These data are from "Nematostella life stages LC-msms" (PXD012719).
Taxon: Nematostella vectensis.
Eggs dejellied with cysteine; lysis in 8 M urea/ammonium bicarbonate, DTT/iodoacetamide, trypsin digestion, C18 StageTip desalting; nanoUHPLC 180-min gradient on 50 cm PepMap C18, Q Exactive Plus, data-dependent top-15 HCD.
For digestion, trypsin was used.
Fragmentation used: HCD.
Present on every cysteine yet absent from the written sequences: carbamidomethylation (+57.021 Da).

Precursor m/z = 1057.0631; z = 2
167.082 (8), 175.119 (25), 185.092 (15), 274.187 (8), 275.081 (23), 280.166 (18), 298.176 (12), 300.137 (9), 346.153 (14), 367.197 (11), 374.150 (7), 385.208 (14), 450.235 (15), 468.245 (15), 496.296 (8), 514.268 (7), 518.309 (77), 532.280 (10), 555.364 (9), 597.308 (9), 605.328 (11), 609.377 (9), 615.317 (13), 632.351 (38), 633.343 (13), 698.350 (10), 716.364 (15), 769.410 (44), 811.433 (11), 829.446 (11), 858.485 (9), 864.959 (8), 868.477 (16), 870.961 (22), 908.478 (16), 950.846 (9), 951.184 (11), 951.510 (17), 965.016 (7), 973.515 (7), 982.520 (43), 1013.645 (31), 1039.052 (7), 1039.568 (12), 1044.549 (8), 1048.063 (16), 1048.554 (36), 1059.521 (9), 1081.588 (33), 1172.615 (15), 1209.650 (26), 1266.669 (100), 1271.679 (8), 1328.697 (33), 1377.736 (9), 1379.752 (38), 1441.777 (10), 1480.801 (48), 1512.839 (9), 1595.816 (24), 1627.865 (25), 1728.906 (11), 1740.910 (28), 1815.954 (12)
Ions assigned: 175.119 y1 +R; 274.187 y2 +V; 518.309 y4 +PF; 632.351 y5 +N; 769.410 y6 +H; 868.477 y7 +V; 982.520 y8 +N; 1081.588 y9 +V; 1209.650 y10 +Q; 605.328 y10++; 1266.669 y11 +G; 1379.752 y12 +L; 1480.801 y13 +T; 1627.865 y14 +F; 1728.906 y15 +T; 864.959 y15++; 1815.954 y16 +S; 908.478 y16++; 965.016 y17++ +I; 185.092 b2 +PS; 298.176 b3 +I; 385.208 b4 +S; 1595.816 b15; 167.082 b2-H2O; 280.166 b3-H2O; 367.197 b4-H2O; 468.245 b5-H2O; 615.317 b6-H2O; 716.364 b7-H2O; 829.446 b8-H2O; 1048.063 prec-H2O++; 1048.554 prec-NH3++
Top hit: PSISTFTLGQVNVHNPFVR
Match probability: 0.99
Modifications: none
Formula: C96H149N27O27
Theoretical neutral mass: 2112.1116 Da
Backbone bonds with an ion: 16 of 18
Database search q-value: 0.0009
Protein's organism: Nematostella vectensis
Neutral mass: 2112.112 Da